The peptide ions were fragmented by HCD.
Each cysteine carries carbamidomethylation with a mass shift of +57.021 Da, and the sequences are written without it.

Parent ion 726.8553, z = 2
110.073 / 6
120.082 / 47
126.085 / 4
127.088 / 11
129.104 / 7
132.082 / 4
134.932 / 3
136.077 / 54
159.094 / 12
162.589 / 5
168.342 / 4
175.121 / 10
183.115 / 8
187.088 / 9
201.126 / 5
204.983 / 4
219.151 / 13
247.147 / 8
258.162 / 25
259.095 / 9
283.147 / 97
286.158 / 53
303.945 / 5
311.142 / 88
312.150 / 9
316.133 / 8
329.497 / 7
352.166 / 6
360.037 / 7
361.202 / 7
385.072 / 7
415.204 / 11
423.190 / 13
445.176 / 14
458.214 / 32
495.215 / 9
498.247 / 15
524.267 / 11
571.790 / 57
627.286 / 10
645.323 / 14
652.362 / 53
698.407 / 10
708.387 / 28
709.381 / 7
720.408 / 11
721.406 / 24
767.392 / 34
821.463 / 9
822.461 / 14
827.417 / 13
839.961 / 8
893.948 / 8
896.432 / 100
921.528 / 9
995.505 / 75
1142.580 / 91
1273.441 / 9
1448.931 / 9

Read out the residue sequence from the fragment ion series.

Precursor m/z = 726.8553, charge = 2+, neutral mass = 1451.696 Da.

Stepping through the y ions from the C-terminus, beginning from water plus a proton (19.018):
y1 175.121: +156.103 = R
y2 361.202: +186.081 = W
y3 524.267: +163.065 = Y
y4 652.362: +128.095 = K
y5 767.392: +115.030 = D
y6 896.432: +129.040 = E
y7 995.505: +99.073 = V
y8 1142.580: +147.075 = F
Going from the last y ion to the whole peptide (MH+): 310.12 = a gap consistent with F + Y

Here is the b series, read from the N-terminus and starting from a proton (1.007):
b2 311.142: +310.135 = a gap consistent with F + Y
b3 458.214: +147.072 = F

Together the steps give [310.135 Da]FVEDKYWR, with each open stretch written as its mass.

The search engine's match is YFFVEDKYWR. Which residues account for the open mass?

YF weighs 310.132, for the gap of 310.135.
Peptide mass: 1451.687 Da (calculated).

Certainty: very high, 99%
Peak identities: 896.432: y6, 283.147: a2, 1142.580: y8, 311.142: b2, 995.505: y7, 571.790: y8^2, 136.077: imm Y, 652.362: y4, 120.082: imm F, 767.392: y5, 458.214: b3, 645.323: y9^2, 219.151: internal-FV-CO, 159.094: imm W, 524.267: y3, 175.121: y1, 247.147: internal-FV, 361.202: y2